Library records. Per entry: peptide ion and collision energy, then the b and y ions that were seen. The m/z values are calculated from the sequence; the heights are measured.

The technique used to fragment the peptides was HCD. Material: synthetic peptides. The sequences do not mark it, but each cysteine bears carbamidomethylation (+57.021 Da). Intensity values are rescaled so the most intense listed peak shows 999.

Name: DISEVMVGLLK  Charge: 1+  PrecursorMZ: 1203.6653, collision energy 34
147.113 / 108 (y1); 229.118 / 214 (b2); 260.197 / 211 (y2); 316.150 / 363 (b3); 373.281 / 115 (y3);
430.302 / 999 (y4); 445.193 / 678 (b4); 529.371 / 488 (y5); 544.261 / 930 (b5); 660.411 / 451 (y6);
675.302 / 457 (b6); 759.480 / 160 (y7); 774.370 / 142 (b7); 831.392 / 411 (b8); 888.522 / 29 (y8);
944.476 / 122 (b9); 975.554 / 82 (y9); 1057.560 / 20 (b10); 1088.638 / 50 (y10)

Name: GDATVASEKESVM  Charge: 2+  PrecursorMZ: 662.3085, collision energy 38
150.058 / 999 (y1); 173.056 / 452 (b2); 244.093 / 844 (b3); 249.127 / 223 (y2); 345.140 / 617 (b4);
515.246 / 69 (b6); 593.296 / 316 (y5); 722.339 / 110 (y6); 809.371 / 213 (y7); 880.408 / 353 (y8);
979.477 / 85 (y9); 988.458 / 164 (b10); 1075.490 / 242 (b11)

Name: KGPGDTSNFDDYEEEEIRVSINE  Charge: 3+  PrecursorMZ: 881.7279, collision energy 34
148.060 / 999 (y1); 186.124 / 96 (b2); 262.103 / 549 (y2); 455.225 / 177 (b5); 643.305 / 136 (b7);
717.389 / 358 (y6); 757.348 / 282 (b8); 830.473 / 183 (y7); 959.516 / 192 (y8); 1019.443 / 160 (b10);
1041.948 / 228 (b18^2); 1088.558 / 243 (y9); 1134.470 / 480 (b11); 1134.998 / 204 (b20^2); 1217.601 / 208 (y10);
1346.643 / 154 (y11)

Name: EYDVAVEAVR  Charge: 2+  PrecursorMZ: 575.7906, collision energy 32
175.119 / 96 (y1); 274.187 / 31 (y2); 287.171 / 4 (y5^2); 293.113 / 40 (b2); 322.690 / 2 (y6^2);
345.224 / 131 (y3); 372.224 / 3 (y7^2); 408.140 / 98 (b3); 474.267 / 294 (y4); 507.209 / 12 (b4);
573.336 / 453 (y5); 578.246 / 14 (b5); 644.373 / 999 (y6); 677.314 / 2 (b6); 743.441 / 213 (y7);
858.468 / 402 (y8); 1021.531 / 19 (y9)

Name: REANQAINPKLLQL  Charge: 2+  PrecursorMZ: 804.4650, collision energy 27
132.102 / 5 (y1); 260.160 / 110 (y2); 286.151 / 19 (b2); 357.188 / 10 (b3); 373.245 / 60 (y3);
392.209 / 32 (b7^2); 449.230 / 36 (b8^2); 471.231 / 32 (b4); 486.329 / 29 (y4); 497.757 / 33 (b9^2);
561.804 / 76 (b10^2); 599.290 / 71 (b5); 614.424 / 19 (y5); 618.346 / 954 (b11^2); 670.327 / 116 (b6);
674.888 / 551 (b12^2); 711.476 / 224 (y6); 738.918 / 300 (b13^2); 783.411 / 586 (b7); 825.519 / 75 (y7);
897.454 / 999 (b8); 938.603 / 8 (y8); 994.506 / 21 (b9); 1009.640 / 10 (y9); 1122.601 / 154 (b10);
1235.686 / 93 (b11); 1348.770 / 91 (b12)

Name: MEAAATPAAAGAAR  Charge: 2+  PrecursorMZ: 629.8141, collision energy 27
175.119 / 15 (y1); 246.156 / 7 (y2); 261.090 / 250 (b2); 332.127 / 277 (b3); 342.693 / 48 (y8^2);
374.215 / 25 (y4); 393.217 / 19 (y9^2); 403.165 / 139 (b4); 445.252 / 26 (y5); 474.202 / 75 (b5);
499.773 / 12 (y12^2); 516.289 / 24 (y6); 575.249 / 75 (b6); 587.326 / 26 (y7); 672.302 / 3 (b7);
684.379 / 999 (y8); 785.426 / 394 (y9); 814.376 / 7 (b9); 856.464 / 300 (y10); 885.413 / 4 (b10);
927.501 / 152 (y11); 998.538 / 208 (y12); 1084.509 / 3 (b13); 1127.580 / 13 (y13)

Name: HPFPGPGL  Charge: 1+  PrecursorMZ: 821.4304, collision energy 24
235.119 / 41 (b2); 286.176 / 33 (y3); 343.198 / 24 (y4); 382.187 / 126 (b3); 440.250 / 360 (y5);
587.319 / 999 (y6); 684.372 / 157 (y7); 690.336 / 18 (b7)

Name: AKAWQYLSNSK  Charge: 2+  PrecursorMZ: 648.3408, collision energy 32
147.113 / 322 (y1); 200.139 / 658 (b2); 234.145 / 248 (y2); 271.176 / 309 (b3); 348.188 / 165 (y3);
435.220 / 448 (y4); 457.256 / 71 (b4); 548.304 / 273 (y5); 585.314 / 57 (b5); 612.822 / 345 (y10^2);
711.367 / 465 (y6); 748.378 / 63 (b6); 839.426 / 398 (y7); 1025.505 / 694 (y8); 1096.542 / 999 (y9)

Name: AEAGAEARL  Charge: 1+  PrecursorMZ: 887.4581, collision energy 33
201.087 / 190 (b2); 272.124 / 125 (b3); 329.146 / 405 (b4); 359.240 / 842 (y3); 400.183 / 238 (b5);
529.225 / 206 (b6); 687.378 / 999 (y7); 756.363 / 310 (b8)

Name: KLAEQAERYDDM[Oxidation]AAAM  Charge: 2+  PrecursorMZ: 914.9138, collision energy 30
150.058 / 140 (y1); 221.095 / 169 (y2); 242.186 / 142 (b2); 292.133 / 25 (y3); 313.223 / 108 (b3);
442.266 / 100 (b4); 510.205 / 51 (y5); 570.325 / 52 (b5); 602.801 / 88 (b10^2); 641.362 / 63 (b6);
660.315 / 498 (b11^2); 733.833 / 470 (b12^2); 769.351 / 710 (b13^2); 770.404 / 54 (b7); 804.870 / 999 (b14^2);
840.388 / 549 (b15^2); 926.505 / 86 (b8); 1059.423 / 51 (y9); 1089.569 / 55 (b9); 1188.466 / 50 (y10);
1204.596 / 146 (b10); 1259.503 / 77 (y11); 1319.623 / 128 (b11); 1387.562 / 66 (y12)

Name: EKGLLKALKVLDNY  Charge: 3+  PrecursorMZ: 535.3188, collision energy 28
182.081 / 999 (y1); 258.145 / 54 (b2); 296.124 / 158 (y2); 315.166 / 13 (b3); 335.218 / 22 (b6^2);
370.737 / 29 (b7^2); 411.151 / 40 (y3); 427.279 / 43 (b8^2); 428.250 / 46 (b4); 468.263 / 15 (y8^2);
491.326 / 32 (b9^2); 524.235 / 16 (y4); 532.311 / 31 (y9^2); 540.861 / 63 (b10^2); 541.334 / 102 (b5);
597.403 / 146 (b11^2); 623.304 / 17 (y5); 645.395 / 20 (y11^2); 654.916 / 385 (b12^2); 669.429 / 78 (b6);
673.906 / 363 (y12^2); 711.938 / 552 (b13^2); 737.953 / 39 (y13^2); 751.398 / 66 (y6); 853.551 / 34 (b8);
864.483 / 66 (y7); 935.520 / 94 (y8)

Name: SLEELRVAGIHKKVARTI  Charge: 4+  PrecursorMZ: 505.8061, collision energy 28
132.102 / 14 (y1); 201.123 / 91 (b2); 330.166 / 5 (b3); 344.229 / 2 (y6^2); 364.701 / 4 (b6^2);
398.587 / 1 (y11^3); 408.277 / 13 (y7^2); 459.209 / 2 (b4); 460.288 / 4 (y4); 476.806 / 8 (y8^2);
478.264 / 1 (b9^2); 483.644 / 9 (y13^3); 521.339 / 39 (y14^3); 559.356 / 16 (y5); 561.859 / 12 (y10^2);
564.353 / 103 (y15^3); 597.378 / 9 (y11^2); 607.367 / 999 (y16^3); 645.062 / 67 (y17^3); 646.912 / 8 (y12^2);
687.451 / 20 (y6); 815.546 / 7 (y7); 1068.605 / 2 (b10)

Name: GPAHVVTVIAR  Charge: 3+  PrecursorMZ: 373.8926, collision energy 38
155.081 / 176 (b2); 175.119 / 999 (y1); 226.119 / 113 (b3); 246.156 / 530 (y2); 359.240 / 820 (y3);
363.178 / 191 (b4); 458.309 / 328 (y4); 462.246 / 295 (b5); 559.356 / 310 (y5); 561.314 / 99 (b6);
658.425 / 83 (y6)